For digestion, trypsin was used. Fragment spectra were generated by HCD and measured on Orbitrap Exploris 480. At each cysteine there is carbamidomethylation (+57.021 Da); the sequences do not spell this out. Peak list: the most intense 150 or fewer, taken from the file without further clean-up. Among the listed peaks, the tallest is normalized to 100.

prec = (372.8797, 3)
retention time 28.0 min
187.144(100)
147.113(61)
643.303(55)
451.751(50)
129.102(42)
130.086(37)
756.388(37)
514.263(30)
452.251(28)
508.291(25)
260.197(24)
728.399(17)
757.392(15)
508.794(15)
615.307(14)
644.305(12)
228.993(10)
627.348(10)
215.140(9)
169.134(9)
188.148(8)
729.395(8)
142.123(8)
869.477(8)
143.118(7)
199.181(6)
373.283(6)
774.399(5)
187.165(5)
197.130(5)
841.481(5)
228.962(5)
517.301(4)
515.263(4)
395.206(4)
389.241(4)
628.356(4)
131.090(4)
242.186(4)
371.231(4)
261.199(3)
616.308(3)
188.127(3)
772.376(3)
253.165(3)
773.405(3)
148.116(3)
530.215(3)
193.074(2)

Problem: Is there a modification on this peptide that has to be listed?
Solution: No, there is none to report.

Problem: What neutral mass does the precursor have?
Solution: From (m/z − 1.00728) × 3 we get 1115.617 Da.

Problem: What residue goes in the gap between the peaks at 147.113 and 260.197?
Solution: A residue mass of 113.084, that of leucine or isoleucine (L/I), matches the observed gap of 113.084.

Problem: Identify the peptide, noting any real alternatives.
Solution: TLLREDELK (confidence 0.99)

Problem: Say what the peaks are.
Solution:
- 129.102: y_1-H2O
- 130.086: y_1-NH3
- 131.090: y_1-NH3 isotope
- 147.113: y_1
- 148.116: y_1 isotope
- 187.144: a_2
- 188.148: a_2 isotope
- 197.130: b_2-H2O
- 215.140: b_2
- 242.186: y_2-H2O
- 260.197: y_2
- 261.199: y_2 isotope
- 371.231: y_3-H2O
- 389.241: y_3
- 395.206: y_6^2
- 451.751: y_7^2
- 452.251: y_7^2 isotope
- 508.291: y_8^2
- 508.794: y_8^2 isotope
- 514.263: LRED internal
- 515.263: LRED internal isotope
- 615.307: y_5-H2O
- 616.308: y_5-H2O isotope
- 728.399: b_6
- 772.376: y_6-NH3

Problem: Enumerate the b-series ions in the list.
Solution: b2 and b6.

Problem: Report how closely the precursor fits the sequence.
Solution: Error in ppm: -1.2 (calculated m/z 372.8802).

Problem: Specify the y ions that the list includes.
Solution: y1, y2, y3, y6, y7 and y8.